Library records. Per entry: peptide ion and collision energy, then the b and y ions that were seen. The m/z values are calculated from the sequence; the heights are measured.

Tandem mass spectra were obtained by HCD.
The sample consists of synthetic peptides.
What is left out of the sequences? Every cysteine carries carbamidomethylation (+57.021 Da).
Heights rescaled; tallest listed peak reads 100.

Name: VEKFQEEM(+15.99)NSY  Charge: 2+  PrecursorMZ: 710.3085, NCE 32
182.081 (90.0) [y1]; 229.118 (92.0) [b2]; 269.113 (100.0) [y2]; 357.213 (32.0) [b3]; 383.156 (15.0) [y3];
445.716 (17.0) [b7²⁺]; 504.282 (75.0) [b4]; 530.192 (10.0) [y4]; 619.772 (27.0) [b10²⁺]; 632.340 (65.0) [b5];
660.774 (9.0) [y10²⁺]; 761.383 (50.0) [b6]; 890.425 (42.0) [b7]; 1037.461 (23.0) [b8]; 1151.504 (16.0) [b9];
1191.499 (13.0) [y9]; 1320.541 (9.0) [y10]

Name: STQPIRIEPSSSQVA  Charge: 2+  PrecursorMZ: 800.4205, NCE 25
189.123 (18.0) [y2]; 317.146 (9.0) [b3]; 317.182 (6.0) [y3]; 404.214 (4.0) [y4]; 527.282 (3.0) [b5];
598.817 (12.0) [b11²⁺]; 642.333 (17.0) [b12²⁺]; 675.331 (38.0) [y7]; 683.383 (11.0) [b6]; 706.362 (66.0) [b13²⁺];
755.897 (100.0) [b14²⁺]; 796.468 (9.0) [b7]; 804.373 (6.0) [y8]; 925.510 (89.0) [b8]; 1073.559 (6.0) [y10];
1109.595 (13.0) [b10]; 1196.627 (14.0) [b11]; 1283.695 (31.0) [y12]; 1411.718 (17.0) [b13]

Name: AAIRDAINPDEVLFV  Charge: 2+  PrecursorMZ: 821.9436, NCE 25
265.155 (38.0) [y2]; 378.239 (7.0) [y3]; 477.307 (2.0) [y4]; 519.272 (7.0) [b10²⁺]; 583.794 (98.0) [b11²⁺];
598.331 (2.0) [b6]; 633.328 (100.0) [b12²⁺]; 689.870 (34.0) [b13²⁺]; 711.415 (16.0) [b7]; 763.404 (11.0) [b14²⁺];
818.429 (7.0) [y7]; 825.458 (34.0) [b8]; 932.472 (2.0) [y8]; 1037.537 (3.0) [b10]; 1166.580 (16.0) [b11];
1265.648 (26.0) [b12]; 1378.733 (23.0) [b13]

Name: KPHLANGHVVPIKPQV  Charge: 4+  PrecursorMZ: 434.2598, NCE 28
118.086 (15.0) [y1]; 226.155 (11.0) [b2]; 238.653 (1.0) [b4²⁺]; 274.171 (4.0) [b5²⁺]; 285.824 (8.0) [b8³⁺];
318.847 (20.0) [b9³⁺]; 341.218 (53.0) [y6²⁺]; 343.198 (37.0) [y3]; 351.870 (12.0) [b10³⁺]; 363.214 (5.0) [b3];
390.753 (4.0) [y7²⁺]; 428.233 (100.0) [b8²⁺]; 471.293 (14.0) [y4]; 477.767 (53.0) [b9²⁺]; 503.628 (3.0) [y14³⁺];
527.301 (15.0) [b10²⁺]; 535.979 (5.0) [y15³⁺]; 584.377 (4.0) [y5]; 594.348 (4.0) [y11²⁺]; 629.867 (5.0) [y12²⁺];
632.370 (3.0) [b12²⁺]; 681.429 (83.0) [y6]; 718.399 (2.0) [b7]; 780.498 (5.0) [y7]; 855.458 (4.0) [b8]

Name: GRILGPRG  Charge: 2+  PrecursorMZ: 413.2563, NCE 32
214.130 (38.5) [b2]; 327.214 (7.7) [b3]; 329.193 (7.7) [y3]; 375.740 (30.8) [b7²⁺]; 384.746 (92.3) [y7²⁺];
386.215 (92.3) [y4]; 440.298 (38.5) [b4]; 497.319 (100.0) [b5]; 499.299 (100.0) [y5]; 612.383 (100.0) [y6]

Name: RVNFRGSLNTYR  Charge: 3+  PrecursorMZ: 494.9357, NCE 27
175.119 (75.0) [y1]; 256.177 (6.0) [b2]; 337.198 (36.0) [b5²⁺]; 338.182 (5.0) [y2]; 370.220 (19.0) [b3];
439.230 (12.0) [y3]; 465.767 (10.0) [b8²⁺]; 517.288 (20.0) [b4]; 522.789 (36.0) [b9²⁺]; 553.273 (46.0) [y4];
557.294 (11.0) [y9²⁺]; 573.312 (81.0) [b10²⁺]; 614.315 (35.0) [y10²⁺]; 654.844 (100.0) [b11²⁺]; 663.849 (72.0) [y11²⁺];
666.357 (16.0) [y5]; 753.389 (9.0) [y6]; 810.410 (49.0) [y7]

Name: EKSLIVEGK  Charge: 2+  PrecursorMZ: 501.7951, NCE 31
147.113 (12.0) [y1]; 204.134 (67.0) [y2]; 258.145 (10.0) [b2]; 333.177 (44.0) [y3]; 345.177 (9.0) [b3];
432.245 (74.0) [y4]; 437.274 (17.0) [y8²⁺]; 458.261 (3.0) [b4]; 545.329 (49.0) [y5]; 571.345 (2.0) [b5];
658.413 (24.0) [y6]; 670.413 (2.0) [b6]; 745.445 (100.0) [y7]; 799.456 (1.0) [b7]; 856.477 (1.0) [b8];
873.540 (2.0) [y8]

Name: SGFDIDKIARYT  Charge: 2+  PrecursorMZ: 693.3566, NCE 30
120.066 (4.0) [y1]; 145.061 (8.0) [b2]; 283.129 (6.0) [y2]; 292.129 (24.0) [b3]; 376.227 (5.0) [y6²⁺];
407.156 (100.0) [b4]; 433.740 (8.0) [y7²⁺]; 439.230 (16.0) [y3]; 490.282 (16.0) [y8²⁺]; 510.267 (50.0) [y4];
520.240 (17.0) [b5]; 547.796 (32.0) [y9²⁺]; 552.296 (31.0) [b10²⁺]; 621.330 (31.0) [y10²⁺]; 623.351 (50.0) [y5];
633.828 (17.0) [b11²⁺]; 635.267 (13.0) [b6]; 649.841 (20.0) [y11²⁺]; 751.446 (54.0) [y6]; 763.362 (4.0) [b7];
866.473 (88.0) [y7]; 876.446 (12.0) [b8]; 947.483 (4.0) [b9]; 979.557 (26.0) [y8]; 1094.584 (26.0) [y9];
1103.584 (2.0) [b10]; 1241.652 (2.0) [y10]

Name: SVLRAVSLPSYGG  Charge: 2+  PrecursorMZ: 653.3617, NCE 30
133.061 (8.0) [y2]; 296.124 (30.0) [y3]; 383.156 (5.0) [y4]; 413.761 (3.0) [b8²⁺]; 462.287 (5.0) [b9²⁺];
480.209 (65.0) [y5]; 505.803 (3.0) [b10²⁺]; 527.330 (6.0) [b5]; 593.293 (5.0) [y6]; 615.846 (2.0) [b12²⁺];
626.398 (4.0) [b6]; 713.430 (14.0) [b7]; 826.515 (100.0) [b8]; 1010.599 (40.0) [b10]; 1173.663 (4.0) [b11]

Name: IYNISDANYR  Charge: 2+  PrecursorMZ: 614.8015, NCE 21
175.119 (2.0) [y1]; 277.155 (44.0) [b2]; 338.182 (3.0) [y2]; 391.198 (58.0) [b3]; 452.225 (4.0) [y3];
476.728 (10.0) [y8²⁺]; 504.282 (22.0) [b4]; 523.262 (8.0) [y4]; 558.259 (14.0) [y9²⁺]; 591.314 (4.0) [b5];
638.289 (19.0) [y5]; 706.341 (2.0) [b6]; 725.321 (100.0) [y6]; 777.378 (1.0) [b7]; 838.405 (26.0) [y7];
952.448 (76.0) [y8]; 1115.512 (9.0) [y9]